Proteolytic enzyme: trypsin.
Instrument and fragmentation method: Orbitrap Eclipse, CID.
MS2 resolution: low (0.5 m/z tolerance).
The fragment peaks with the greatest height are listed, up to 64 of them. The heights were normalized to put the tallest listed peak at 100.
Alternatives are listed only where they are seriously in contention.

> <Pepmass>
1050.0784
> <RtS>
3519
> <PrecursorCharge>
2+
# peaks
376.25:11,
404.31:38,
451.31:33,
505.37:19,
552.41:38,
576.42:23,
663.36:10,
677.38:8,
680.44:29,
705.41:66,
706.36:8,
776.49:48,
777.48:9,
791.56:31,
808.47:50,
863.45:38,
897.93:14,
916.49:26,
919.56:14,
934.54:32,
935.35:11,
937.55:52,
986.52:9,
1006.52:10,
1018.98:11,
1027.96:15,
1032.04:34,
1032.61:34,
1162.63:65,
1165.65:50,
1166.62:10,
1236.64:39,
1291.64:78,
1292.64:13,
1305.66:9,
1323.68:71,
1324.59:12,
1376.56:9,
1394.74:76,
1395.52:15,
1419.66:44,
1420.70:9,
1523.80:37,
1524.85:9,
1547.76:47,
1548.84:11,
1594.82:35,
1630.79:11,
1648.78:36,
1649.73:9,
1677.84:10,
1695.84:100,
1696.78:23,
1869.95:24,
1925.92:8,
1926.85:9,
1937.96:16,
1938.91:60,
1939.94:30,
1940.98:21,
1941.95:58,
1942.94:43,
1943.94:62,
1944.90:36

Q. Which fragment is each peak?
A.
  376.25 a1
  404.31 b1
  451.31 y1
  505.37 b2
  552.41 y2
  576.42 b3
  663.36 y3-NH3
  677.38 a4
  680.44 y3
  705.41 b4
  706.36 b4 13C
  776.49 b5
  777.48 b5 13C
  808.47 y4
  863.45 b6
  916.49 b7-H2O
  919.56 y5-H2O
  934.54 b7
  935.35 b7 13C
  937.55 y5
  1162.63 b9
  1165.65 y7
  1166.62 y7 13C
  1236.64 y8
  1291.64 b10
  1292.64 b10 13C
  1305.66 y9-H2O
  1323.68 y9
  1324.59 y9 13C
  1394.74 y10
  1419.66 b11
  1420.70 b11 13C
  1523.80 y11
  1524.85 y11 13C
  1547.76 b12
  1548.84 b12 13C
  1594.82 y12
  1630.79 b13-H2O
  1648.78 b13
  1649.73 b13 13C
  1677.84 y13-H2O
  1695.84 y13
  1696.78 y13 13C

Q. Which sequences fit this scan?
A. [TMTpro]-VTAEASADIEQQTK[TMTpro] [0.99]